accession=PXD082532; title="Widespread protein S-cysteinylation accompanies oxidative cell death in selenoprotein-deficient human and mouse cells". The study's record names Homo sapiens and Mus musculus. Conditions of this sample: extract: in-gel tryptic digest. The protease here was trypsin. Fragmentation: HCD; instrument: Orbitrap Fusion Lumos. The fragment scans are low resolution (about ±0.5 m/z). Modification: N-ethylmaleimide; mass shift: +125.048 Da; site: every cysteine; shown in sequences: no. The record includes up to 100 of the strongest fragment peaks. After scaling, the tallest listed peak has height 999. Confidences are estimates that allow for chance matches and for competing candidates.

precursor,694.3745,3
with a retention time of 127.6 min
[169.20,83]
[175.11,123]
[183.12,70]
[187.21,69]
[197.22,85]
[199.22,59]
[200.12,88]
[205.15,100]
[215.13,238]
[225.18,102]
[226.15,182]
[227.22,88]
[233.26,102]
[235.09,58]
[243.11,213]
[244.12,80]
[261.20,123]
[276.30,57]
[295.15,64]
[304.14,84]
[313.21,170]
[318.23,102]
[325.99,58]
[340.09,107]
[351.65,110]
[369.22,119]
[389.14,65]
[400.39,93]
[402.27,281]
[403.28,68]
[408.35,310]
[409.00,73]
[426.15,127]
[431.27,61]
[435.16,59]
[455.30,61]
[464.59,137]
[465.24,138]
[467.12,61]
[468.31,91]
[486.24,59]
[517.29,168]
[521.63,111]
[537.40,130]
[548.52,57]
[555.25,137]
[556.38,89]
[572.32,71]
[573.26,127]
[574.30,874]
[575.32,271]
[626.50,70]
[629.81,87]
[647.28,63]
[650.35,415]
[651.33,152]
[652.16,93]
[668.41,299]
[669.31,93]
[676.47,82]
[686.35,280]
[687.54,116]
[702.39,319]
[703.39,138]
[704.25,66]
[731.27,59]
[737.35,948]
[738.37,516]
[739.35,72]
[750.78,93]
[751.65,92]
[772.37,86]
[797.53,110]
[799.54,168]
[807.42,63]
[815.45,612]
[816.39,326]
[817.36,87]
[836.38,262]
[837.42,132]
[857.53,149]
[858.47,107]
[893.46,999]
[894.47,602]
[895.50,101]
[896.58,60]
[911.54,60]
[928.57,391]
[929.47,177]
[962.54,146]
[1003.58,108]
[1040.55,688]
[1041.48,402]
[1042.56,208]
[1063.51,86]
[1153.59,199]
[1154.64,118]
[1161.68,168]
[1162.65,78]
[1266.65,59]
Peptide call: [Acetyl]-VTPQSLFILFGVYGDVQR, 0.80; alternatively something unlisted, 0.20
Peaks accounted for: y8 = 893.46 | y6 = 737.35 | y5 = 574.30 | y9 = 1040.55 | b7 = 815.45 | y8 iso1 = 894.47 | y6 iso1 = 738.37 | b6-H2O = 650.35 | y9 iso1 = 1041.48 | b8 = 928.57 | b7 iso1 = 816.39 | b7++ = 408.35 | b6 = 668.41 | y3 = 402.27 | y5 iso1 = 575.32 | y7 = 836.38 | a2 = 215.13 | b2 = 243.11 | y10 = 1153.59 | b8 iso1 = 929.47 | y4 = 517.29 | b5 = 555.25 | y7 iso1 = 837.42 | y1 = 175.11 | y6++ = 369.22 | y10 iso1 = 1154.64 | b9++ = 521.63 | b2-H2O = 225.18 | b6 iso1 = 669.31 | b4 = 468.31 | y3 iso1 = 403.28 | y14++ = 807.42 | y11 = 1266.65